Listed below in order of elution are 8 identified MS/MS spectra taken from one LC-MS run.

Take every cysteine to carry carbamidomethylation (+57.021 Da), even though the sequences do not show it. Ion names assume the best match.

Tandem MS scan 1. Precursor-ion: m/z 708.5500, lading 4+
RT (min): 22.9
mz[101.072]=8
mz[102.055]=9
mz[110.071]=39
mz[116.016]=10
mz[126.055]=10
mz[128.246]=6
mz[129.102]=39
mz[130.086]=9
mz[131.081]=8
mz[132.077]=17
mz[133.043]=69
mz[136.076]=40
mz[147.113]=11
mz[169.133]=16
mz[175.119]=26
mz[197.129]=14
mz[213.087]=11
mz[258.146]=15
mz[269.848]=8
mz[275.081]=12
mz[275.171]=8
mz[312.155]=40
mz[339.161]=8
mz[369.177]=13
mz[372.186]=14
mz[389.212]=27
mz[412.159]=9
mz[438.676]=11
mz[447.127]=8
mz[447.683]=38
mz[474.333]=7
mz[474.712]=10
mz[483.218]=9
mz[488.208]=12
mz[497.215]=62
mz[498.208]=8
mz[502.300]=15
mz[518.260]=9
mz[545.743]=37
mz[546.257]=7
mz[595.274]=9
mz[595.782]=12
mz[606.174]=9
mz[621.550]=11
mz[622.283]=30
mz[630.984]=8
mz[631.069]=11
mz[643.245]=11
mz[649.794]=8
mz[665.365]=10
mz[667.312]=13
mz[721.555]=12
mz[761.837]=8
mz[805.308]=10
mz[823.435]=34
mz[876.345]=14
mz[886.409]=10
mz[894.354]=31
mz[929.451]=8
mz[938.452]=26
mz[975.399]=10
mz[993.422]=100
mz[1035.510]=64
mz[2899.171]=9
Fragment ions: y1 +K = 147.113, y2 +Q = 275.171, y3 +N = 389.212, y4 +L = 502.300, y5 +Y = 665.365, y7 +GT = 823.435, y8 +D = 938.452, y9 +P = 1035.510, y9^2 = 518.260, b7^2 = 412.159, b8 +A = 894.354, b8^2 = 447.683, b9 +V = 993.422, b9^2 = 497.215, b10^2 +P = 545.743, b11^2 +V = 595.274, y1-H2O = 129.102, y1-NH3 = 130.086, y2-NH3 = 258.146, y3-NH3 = 372.186, b7-H2O = 805.308, b8-H2O = 876.345, b8-H2O^2 = 438.676, b9-H2O = 975.399, b9-H2O^2 = 488.208, int(VP-CO) = 169.133, int(VP) = 197.129, int(PD) = 213.087, int(PVD) = 312.155, int(PVDG) = 369.177, imm(Q) = 101.072, imm(E) = 102.055, imm(H) = 110.071, imm(C(cam)) = 133.043, imm(Y) = 136.076, b11^2 13C = 595.782
Call: ATECHHSAVPVDGCN[Deamidated]CPDGTYLNQK [0.95]
Calculated mass: 2830.1745 Da
Bond coverage: 13 of 24
Protein: Mucin-6 (MUC6, Q6W4X9)
Organism: Homo sapiens
Order taken from the database: A1-S7, D12-C16, G19-T20

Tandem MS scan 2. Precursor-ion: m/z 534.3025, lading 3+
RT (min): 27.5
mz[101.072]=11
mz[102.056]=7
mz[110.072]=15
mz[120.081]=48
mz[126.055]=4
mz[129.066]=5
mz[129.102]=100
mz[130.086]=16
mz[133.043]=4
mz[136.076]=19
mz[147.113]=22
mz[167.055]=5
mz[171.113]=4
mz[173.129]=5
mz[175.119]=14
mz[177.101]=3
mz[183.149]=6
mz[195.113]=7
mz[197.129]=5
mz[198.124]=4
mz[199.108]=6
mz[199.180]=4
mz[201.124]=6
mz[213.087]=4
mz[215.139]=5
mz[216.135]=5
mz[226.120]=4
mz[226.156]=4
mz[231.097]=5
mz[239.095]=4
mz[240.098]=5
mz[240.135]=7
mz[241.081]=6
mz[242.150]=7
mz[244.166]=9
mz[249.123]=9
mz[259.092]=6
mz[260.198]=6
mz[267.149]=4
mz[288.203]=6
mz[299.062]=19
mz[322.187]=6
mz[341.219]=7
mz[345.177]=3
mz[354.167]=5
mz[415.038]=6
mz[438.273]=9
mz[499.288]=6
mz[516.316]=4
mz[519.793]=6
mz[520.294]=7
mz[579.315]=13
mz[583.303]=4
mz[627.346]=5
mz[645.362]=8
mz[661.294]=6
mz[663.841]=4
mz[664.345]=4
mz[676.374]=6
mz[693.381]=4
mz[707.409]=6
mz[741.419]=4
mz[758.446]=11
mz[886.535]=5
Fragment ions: y1 +K = 147.113, y2 +L = 260.198, y4 +QQ = 516.316, y5 +E = 645.362, y6 +L = 758.446, y7 +K = 886.535, y11^2 = 693.381, b2 +SK = 216.135, b3 +E = 345.177, y1-H2O = 129.102, y1-NH3 = 130.086, y4-NH3 = 499.288, y5-H2O = 627.346, y6-NH3 = 741.419, b2-H2O = 198.124, b2-NH3 = 199.108, imm(Q) = 101.072, imm(E) = 102.056
Call: SKEELQKLEQQLK [0.99]
Calculated mass: 1599.8832 Da
Bond coverage: 8 of 12
Protein: Cilia- and flagella-associated protein 58 (CFAP58, Q5T655)
Organism: Homo sapiens
Order taken from the database: S1-K2, E4-Q6

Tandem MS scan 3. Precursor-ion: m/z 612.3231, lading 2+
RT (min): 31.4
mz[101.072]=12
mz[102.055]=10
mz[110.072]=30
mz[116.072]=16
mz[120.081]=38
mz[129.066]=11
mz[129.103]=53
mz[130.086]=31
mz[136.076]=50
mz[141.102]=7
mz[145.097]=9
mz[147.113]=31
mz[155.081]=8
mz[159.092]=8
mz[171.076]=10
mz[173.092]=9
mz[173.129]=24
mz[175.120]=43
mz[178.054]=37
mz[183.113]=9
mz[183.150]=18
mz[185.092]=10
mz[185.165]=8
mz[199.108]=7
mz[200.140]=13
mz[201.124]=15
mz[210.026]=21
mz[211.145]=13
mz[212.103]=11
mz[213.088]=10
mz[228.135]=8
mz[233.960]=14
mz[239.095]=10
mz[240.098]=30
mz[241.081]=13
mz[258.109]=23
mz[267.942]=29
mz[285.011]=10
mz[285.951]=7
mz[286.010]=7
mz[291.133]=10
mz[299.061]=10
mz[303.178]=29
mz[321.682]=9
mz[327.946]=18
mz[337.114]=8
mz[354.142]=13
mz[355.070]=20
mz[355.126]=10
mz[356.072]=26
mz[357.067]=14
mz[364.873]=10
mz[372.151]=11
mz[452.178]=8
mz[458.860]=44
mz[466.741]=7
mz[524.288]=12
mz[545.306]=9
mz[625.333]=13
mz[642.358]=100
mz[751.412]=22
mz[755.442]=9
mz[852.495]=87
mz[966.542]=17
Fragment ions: y1 +R = 175.120, y2 +Q = 303.178, y4 +LE = 545.306, y5 +P = 642.358, y5^2 = 321.682, y6 +L = 755.442, y7 +P = 852.495, y8 +N = 966.542, b2 +[Acetyl]-TN = 258.109, b3 +N = 372.151, y5-NH3 = 625.333, b2-H2O = 240.098, b2-NH3 = 241.081, b3-H2O = 354.142, b3-NH3 = 355.126, b4-NH3 = 452.178, a1 = 116.072, imm(Q) = 101.072, imm(E) = 102.055
Call: [Acetyl]-TNNPLPLEQR [0.99]
Calculated mass: 1222.6306 Da
Bond coverage: 7 of 9
Protein: Exportin-7 (XPO7, Q9UIA9)
Organism: Homo sapiens
Order taken from the database: T1-N2, L7-E8

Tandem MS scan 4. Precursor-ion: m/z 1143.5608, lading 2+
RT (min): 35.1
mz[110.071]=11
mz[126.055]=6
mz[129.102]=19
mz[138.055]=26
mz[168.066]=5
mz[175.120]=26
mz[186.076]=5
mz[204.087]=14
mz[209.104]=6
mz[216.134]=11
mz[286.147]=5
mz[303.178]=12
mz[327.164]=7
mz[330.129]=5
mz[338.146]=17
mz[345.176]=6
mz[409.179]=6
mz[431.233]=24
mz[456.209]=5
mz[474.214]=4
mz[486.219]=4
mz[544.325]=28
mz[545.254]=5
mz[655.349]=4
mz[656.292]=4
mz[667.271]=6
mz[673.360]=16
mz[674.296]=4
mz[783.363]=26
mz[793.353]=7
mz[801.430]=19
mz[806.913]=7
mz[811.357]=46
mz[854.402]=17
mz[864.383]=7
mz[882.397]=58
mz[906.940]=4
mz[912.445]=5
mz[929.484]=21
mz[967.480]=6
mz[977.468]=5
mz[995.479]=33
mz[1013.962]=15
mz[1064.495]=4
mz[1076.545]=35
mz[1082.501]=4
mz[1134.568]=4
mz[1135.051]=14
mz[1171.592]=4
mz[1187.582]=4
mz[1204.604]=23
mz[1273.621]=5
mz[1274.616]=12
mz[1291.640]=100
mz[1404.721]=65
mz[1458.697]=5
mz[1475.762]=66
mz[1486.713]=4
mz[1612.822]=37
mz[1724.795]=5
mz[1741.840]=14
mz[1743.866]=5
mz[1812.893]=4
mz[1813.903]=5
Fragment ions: y1 +R = 175.120, y2 +Q = 303.178, y3 +Q = 431.233, y4 +I = 544.325, y5 +E = 673.360, y6 +Q = 801.430, y7 +Q = 929.484, y8 +F = 1076.545, y9 +Q = 1204.604, y10 +S = 1291.640, y11 +I = 1404.721, y12 +A = 1475.762, y13 +H = 1612.822, y13^2 = 806.913, y14 +E = 1741.840, y15 +A = 1812.893, y15^2 = 906.940, b2 +SK = 216.134, b3 +E = 345.176, b4 +E = 474.214, b5 +A = 545.254, b6 +E = 674.296, b7 +H = 811.357, b8 +A = 882.397, b9 +I = 995.479, b10 +S = 1082.501, y2-NH3 = 286.147, y5-H2O = 655.349, y7-NH3 = 912.445, y9-NH3 = 1187.582, y10-H2O = 1273.621, y10-NH3 = 1274.616, b3-H2O = 327.164, b4-H2O = 456.209, b6-H2O = 656.292, b7-H2O = 793.353, b8-H2O = 864.383, b9-H2O = 977.468, b10-H2O = 1064.495, b15-H2O = 1724.795, a7 = 783.363, a8 = 854.402, a9 = 967.480, prec-H2O^2 = 1134.568, prec-NH3^2 = 1135.051, int(HA) = 209.104, int(EEA) = 330.129, int(AEH) = 338.146, int(AEHA) = 409.179, imm(H) = 110.071, y15 13C = 1813.903
Call: SKEEAEHAISQFQQEIQQR [0.99]
Calculated mass: 2285.1036 Da
Bond coverage: 17 of 18
Protein: Cilia- and flagella-associated protein 58 (CFAP58, Q5T655)
Organism: Homo sapiens
Order taken from the database: S1-K2

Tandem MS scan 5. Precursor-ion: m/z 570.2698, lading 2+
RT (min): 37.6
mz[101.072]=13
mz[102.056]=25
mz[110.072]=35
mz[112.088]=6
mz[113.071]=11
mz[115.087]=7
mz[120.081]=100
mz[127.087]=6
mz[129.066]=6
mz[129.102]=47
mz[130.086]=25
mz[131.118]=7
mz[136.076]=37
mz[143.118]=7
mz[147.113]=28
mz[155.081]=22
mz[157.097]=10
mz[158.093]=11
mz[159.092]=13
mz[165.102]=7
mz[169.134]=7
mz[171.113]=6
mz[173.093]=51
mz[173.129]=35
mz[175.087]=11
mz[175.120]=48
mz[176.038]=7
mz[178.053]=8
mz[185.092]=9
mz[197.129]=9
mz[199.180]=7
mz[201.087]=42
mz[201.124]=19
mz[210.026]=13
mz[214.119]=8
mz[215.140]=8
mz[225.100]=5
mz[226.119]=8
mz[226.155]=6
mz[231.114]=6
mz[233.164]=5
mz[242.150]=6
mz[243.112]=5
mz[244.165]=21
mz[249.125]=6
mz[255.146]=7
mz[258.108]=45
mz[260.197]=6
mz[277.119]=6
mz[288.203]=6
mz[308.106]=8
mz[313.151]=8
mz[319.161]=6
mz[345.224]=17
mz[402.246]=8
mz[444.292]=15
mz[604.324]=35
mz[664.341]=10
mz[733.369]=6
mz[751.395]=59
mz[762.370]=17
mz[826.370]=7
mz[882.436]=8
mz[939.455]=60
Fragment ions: y1 +R = 175.120, y2 +L = 288.203, y3 +G = 345.224, y4 +V = 444.292, y5 +C = 604.324, y6 +F = 751.395, y7 +M = 882.436, y8 +G = 939.455, b2 +AE = 201.087, b3 +G = 258.108, y1-NH3 = 158.093, a2 = 173.093, int(VG-CO) = 129.102, int(GL-CO) = 143.118, int(VG) = 157.097, int(GL) = 171.113, int(FC) = 308.106, imm(E) = 102.056, imm(R-NH3) = 112.088, imm(F) = 120.081
Call: AEGMFCVGLR [0.99]
Calculated mass: 1138.5263 Da
Bond coverage: 8 of 9
Protein: Cilia- and flagella-associated protein 65 (CFAP65, Q6ZU64)
Organism: Homo sapiens
Order taken from the database: A1-E2

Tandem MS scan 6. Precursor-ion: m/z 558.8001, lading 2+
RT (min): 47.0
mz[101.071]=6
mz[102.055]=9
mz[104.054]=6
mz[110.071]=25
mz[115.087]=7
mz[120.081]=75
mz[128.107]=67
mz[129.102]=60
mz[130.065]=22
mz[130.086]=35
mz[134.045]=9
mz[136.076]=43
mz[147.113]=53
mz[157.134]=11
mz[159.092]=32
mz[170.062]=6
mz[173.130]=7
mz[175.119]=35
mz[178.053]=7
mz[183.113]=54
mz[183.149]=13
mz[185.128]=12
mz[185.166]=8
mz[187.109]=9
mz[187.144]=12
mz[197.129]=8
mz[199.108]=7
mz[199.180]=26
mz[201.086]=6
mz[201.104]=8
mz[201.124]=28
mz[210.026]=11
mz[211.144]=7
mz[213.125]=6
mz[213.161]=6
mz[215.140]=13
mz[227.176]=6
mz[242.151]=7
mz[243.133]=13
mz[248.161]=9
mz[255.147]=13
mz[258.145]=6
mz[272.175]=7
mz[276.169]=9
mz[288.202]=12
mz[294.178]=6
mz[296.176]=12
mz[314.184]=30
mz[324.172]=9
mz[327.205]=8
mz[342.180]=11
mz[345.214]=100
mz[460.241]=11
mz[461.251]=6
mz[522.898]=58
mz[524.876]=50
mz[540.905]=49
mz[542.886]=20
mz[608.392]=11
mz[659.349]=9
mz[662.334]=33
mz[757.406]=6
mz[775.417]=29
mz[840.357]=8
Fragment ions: y1 +K = 147.113, y2 +T = 248.161, y3 +P = 345.214, y4 +D = 460.241, y6 +TT = 662.334, y7 +L = 775.417, b2 +[Acetyl]-LW = 342.180, y1-H2O = 129.102, y1-NH3 = 130.086, y3-H2O = 327.205, y7-H2O = 757.406, b2-H2O = 324.172, a1 = 128.107, a2 = 314.184, imm(W) = 159.092
Call: [Acetyl]-LWLTTDPTK [0.99]
Calculated mass: 1115.5863 Da
Bond coverage: 6 of 8
Protein: Dynein axonemal heavy chain 10 (DNAH10, Q8IVF4)
Organism: Homo sapiens
Order taken from the database: L1-W2

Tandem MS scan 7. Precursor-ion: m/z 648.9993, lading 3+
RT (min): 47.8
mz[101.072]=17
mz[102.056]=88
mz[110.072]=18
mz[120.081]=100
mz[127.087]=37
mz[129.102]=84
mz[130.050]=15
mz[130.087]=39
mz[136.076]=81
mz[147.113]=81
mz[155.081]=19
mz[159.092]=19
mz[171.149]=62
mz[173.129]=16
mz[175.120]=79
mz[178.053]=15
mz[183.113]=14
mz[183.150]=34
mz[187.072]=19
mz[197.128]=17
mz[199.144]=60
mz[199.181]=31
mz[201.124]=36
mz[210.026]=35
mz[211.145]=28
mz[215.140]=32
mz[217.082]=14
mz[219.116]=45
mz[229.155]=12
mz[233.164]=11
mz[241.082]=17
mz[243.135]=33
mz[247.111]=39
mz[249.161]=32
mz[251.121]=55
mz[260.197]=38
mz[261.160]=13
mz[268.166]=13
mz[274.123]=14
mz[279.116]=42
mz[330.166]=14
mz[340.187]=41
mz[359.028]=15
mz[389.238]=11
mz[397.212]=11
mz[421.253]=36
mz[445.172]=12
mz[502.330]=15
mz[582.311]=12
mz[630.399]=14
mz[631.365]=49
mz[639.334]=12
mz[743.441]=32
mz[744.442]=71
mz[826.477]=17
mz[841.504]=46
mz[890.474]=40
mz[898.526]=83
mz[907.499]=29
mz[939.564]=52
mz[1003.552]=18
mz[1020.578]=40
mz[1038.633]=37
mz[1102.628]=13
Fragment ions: y1 +K = 147.113, y2 +I = 260.197, y3 +E = 389.238, y4 +L = 502.330, y5 +E = 631.365, y6 +L = 744.442, y7 +P = 841.504, y7^2 = 421.253, y8 +G = 898.526, b2 +M[Oxidation]V = 247.111, y1-H2O = 129.102, y1-NH3 = 130.087, y17-H2O^2 = 890.474, b2-CH4SO = 183.113, b4-H2O = 445.172, a2 = 219.116, int(GPL) = 268.166, int(SEL) = 330.166, int(PLE) = 340.187, int(GPLE) = 397.212, int(PLELE) = 582.311, imm(E) = 102.056
Call: M[Oxidation]VSELGGEEVGPLELEIK [0.99]
Calculated mass: 1943.9762 Da
Bond coverage: 9 of 17
Protein: Coiled-coil domain-containing protein 40 (CCDC40, Q4G0X9)
Organism: Homo sapiens
Order taken from the database: M1-V2, S3-V10

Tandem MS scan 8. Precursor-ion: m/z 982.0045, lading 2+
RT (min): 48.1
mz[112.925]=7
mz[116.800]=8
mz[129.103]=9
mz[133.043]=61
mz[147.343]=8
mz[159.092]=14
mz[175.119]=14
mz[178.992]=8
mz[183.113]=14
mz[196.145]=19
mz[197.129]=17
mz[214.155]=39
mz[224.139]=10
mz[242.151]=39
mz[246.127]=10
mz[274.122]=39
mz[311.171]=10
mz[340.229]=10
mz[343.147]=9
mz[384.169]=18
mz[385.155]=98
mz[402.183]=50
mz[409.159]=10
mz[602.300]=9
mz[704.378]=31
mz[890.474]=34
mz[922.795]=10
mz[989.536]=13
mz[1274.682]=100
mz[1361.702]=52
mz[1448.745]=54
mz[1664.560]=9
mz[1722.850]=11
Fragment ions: y1 +R = 175.119, y5 = 704.378, y7 +SV = 890.474, y8 +V = 989.536, y11 +PST = 1274.682, y12 +S = 1361.702, y13 +S = 1448.745, b2 +QL = 242.151, b3 +C = 402.183, b5 +LS = 602.300, b2-H2O = 224.139, b3-H2O = 384.169, b3-NH3 = 385.155, a2 = 214.155, int(LC-CO) = 246.127, int(LC) = 274.122, imm(C(cam)) = 133.043, imm(W) = 159.092
Call: QLCLSSPSTVSVWTIER [0.99]
Calculated mass: 1961.9881 Da
Bond coverage: 9 of 16
Protein: Cilia- and flagella-associated protein 43 (CFAP43, Q8NDM7)
Organism: Homo sapiens
Order taken from the database: Q1-L2, P7-T9, S11-V12, W13-E16

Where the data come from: This one is from Homo sapiens. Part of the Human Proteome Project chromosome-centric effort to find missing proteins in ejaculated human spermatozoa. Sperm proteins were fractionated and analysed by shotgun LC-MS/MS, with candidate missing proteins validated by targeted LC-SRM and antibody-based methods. Experimental condition: material: ejaculated spermatozoa. Peptides were produced with trypsin as the protease. These are HCD spectra.